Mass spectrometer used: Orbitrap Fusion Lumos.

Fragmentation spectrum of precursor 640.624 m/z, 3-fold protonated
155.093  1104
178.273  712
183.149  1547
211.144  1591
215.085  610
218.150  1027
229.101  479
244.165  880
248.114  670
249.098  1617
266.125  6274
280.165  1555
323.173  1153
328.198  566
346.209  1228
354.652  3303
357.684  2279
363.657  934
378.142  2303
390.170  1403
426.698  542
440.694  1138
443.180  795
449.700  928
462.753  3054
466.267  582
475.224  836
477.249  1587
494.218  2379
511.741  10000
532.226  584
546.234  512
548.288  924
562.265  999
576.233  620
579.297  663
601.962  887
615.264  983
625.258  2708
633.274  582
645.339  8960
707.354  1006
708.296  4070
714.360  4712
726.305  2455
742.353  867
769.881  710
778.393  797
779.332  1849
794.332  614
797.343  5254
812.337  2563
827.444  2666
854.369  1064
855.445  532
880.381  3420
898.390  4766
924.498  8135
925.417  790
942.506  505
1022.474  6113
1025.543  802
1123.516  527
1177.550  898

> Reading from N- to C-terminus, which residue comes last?
K = lysine.

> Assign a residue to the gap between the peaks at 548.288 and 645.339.
Between the peaks lies a gap of 97.051, matching proline (P), for which the residue mass is 97.053.

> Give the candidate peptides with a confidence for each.
HQPMMTATPLS[Phospho]PAMQAK
How sure: 99%

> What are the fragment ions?
y2 218.150
y3 346.209
y4 477.249
y5 548.288
y6 645.339
y6^2+ 323.173
y7 812.337
y8 925.417
y9 1022.474
y9^2+ 511.741
y10 1123.516
y10^2+ 562.265
b2 266.125
b4 494.218
b5 625.258
b6 726.305
b6^2+ 363.657
b7 797.343
b8 898.390
b8^2+ 449.700
y3-H2O 328.198
y7-H3PO4 714.360
y7-H2O 794.332
y7-H3PO4^2+ 357.684
y8-H3PO4 827.444
y9-H3PO4 924.498
y9-H3PO4^2+ 462.753
y10-H3PO4 1025.543
b2-H2O 248.114
b2-NH3 249.098
b6-H2O 708.296
b6-H2O^2+ 354.652
b7-H2O^2+ 390.170
b8-H2O 880.381
b8-H2O^2+ 440.694
b11-H3PO4 1177.550
internal-PL-CO 183.149
internal-PL 211.144
internal-PM 229.101
internal-PLS[Phospho] 378.142
internal-PMMTA 532.226
internal-PLS[Phospho]PA 546.234
internal-PMMTAT 633.274

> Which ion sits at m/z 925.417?
Peak at m/z 925.417, assigned y8: the last 8 residues (LSPAMQAK), charge 1+.

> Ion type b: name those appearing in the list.
b2, b4, b5, b6, b7 and b8.

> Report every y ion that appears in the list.
y2, y3, y4, y5, y6, y7, y8, y9 and y10.